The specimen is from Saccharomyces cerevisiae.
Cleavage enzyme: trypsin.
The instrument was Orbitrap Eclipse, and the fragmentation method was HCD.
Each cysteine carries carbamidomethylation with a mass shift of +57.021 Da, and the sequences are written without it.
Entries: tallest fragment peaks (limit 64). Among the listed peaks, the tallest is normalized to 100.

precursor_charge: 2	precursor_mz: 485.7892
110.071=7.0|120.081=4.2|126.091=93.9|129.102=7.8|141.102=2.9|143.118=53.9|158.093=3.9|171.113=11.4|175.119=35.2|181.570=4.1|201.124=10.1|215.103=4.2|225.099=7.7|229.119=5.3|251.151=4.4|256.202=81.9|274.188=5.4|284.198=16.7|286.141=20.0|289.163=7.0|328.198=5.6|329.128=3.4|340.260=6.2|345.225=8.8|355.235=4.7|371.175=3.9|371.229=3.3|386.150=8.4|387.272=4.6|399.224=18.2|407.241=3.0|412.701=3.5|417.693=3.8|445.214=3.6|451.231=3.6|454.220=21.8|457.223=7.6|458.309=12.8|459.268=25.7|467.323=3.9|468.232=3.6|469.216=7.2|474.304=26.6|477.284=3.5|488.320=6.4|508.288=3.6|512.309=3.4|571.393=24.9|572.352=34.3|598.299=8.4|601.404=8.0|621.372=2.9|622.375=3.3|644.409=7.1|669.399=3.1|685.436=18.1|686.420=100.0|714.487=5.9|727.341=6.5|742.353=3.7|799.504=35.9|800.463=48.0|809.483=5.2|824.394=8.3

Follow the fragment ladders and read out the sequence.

The precursor appears at m/z 485.7892 with charge 2+; its neutral mass is 969.564 Da.

The y series goes from the C-terminus, and its starting value is water plus a proton (19.018):
y1 175.119: +156.101 = R
y2 289.163: +114.044 = N
y(n) 459.268: +170.105 = a gap that may be A + V, or G + L/I (this step gives no order)
y(n) 572.352: +113.084 = L/I
y(n) 685.436: +113.084 = L/I
y(n) 800.463: +115.027 = D
Difference between MH+ and the last y ion: 170.11 = a gap that may be A + V, or G + L/I (this step gives no order)

Reading the b ions from the N-terminus, with a proton (1.007) as the start:
b2 171.113: +170.106 = a gap that may be A + V, or G + L/I (this step gives no order)
b3 286.141: +115.028 = D
b4 399.224: +113.083 = L/I
b5 512.309: +113.085 = L/I
The gap from the last b ion to the whole peptide (MH+, less water) is 440.25, which corresponds to a gap of unknown composition

These singly charged ions give only part of the sequence: {170.106}DLL{170.105}NR. L is written for L/I.

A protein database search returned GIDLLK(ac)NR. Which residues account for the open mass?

GI weighs 170.106, for the gap of 170.106.
K(ac) weighs 170.106, for the gap of 170.105.
The peptide's calculated mass is 969.561 Da.

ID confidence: 99%
Fragment assignments:
126.091	imm. K(ac)-NH3
143.118	a_2
800.463	y_6
175.119	y_1
572.352	y_4
459.268	y_3
286.141	b_3
399.224	b_4
685.436	y_5
171.113	b_2
289.163	y_2
158.093	y_1-NH3
512.309	b_5
371.229	a_4